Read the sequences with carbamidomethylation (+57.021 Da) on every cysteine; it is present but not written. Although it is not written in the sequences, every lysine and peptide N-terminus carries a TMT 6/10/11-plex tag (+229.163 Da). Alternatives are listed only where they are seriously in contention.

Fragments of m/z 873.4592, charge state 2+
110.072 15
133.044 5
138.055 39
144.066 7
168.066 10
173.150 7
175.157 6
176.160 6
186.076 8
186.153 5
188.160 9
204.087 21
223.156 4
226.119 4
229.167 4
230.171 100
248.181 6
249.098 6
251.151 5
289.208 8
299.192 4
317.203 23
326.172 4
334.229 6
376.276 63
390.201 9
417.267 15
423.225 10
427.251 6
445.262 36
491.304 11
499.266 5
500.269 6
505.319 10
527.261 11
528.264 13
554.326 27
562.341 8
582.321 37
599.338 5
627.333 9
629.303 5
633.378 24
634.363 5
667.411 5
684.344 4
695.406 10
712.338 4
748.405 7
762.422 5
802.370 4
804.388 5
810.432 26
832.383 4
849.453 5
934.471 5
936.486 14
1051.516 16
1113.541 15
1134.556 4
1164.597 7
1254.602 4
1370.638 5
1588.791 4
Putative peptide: SQHLN[Deamidated]STDAADK, probability 0.99
PTMs: deamidation on N5
Precursor error: +2.4 ppm
Matched intensity: 63%
Protein: GDP-fucose protein O-fucosyltransferase 2 (Pofut2, Q8VHI3)
Protein positions: 255-266
Observed mass: 1744.904 Da
Stretches of unproven order: none
What each peak is: y1 = 376.276 | y2 = 491.304 | y3 = 562.341 | y4 = 633.378 | y5 = 748.405 | y6 = 849.453 | y7 = 936.486 | y8 = 1051.516 | y9 = 1164.597 | b1 = 317.203 | b2 = 445.262 | b3 = 582.321 | b4 = 695.406 | b5 = 810.432 | b8 = 1113.541 | b11 = 1370.638 | b2-H2O = 427.251 | a1 = 289.208 | a2 = 417.267 | a3 = 554.326 | a4 = 667.411 | int. HL-CO = 223.156 | int. HL = 251.151 | Imm-H = 110.072 | whole tag = 230.171

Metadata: Sampled organism(s): Mus musculus. Experimental condition: strain: C57BL/6J; material: pancreatic islets.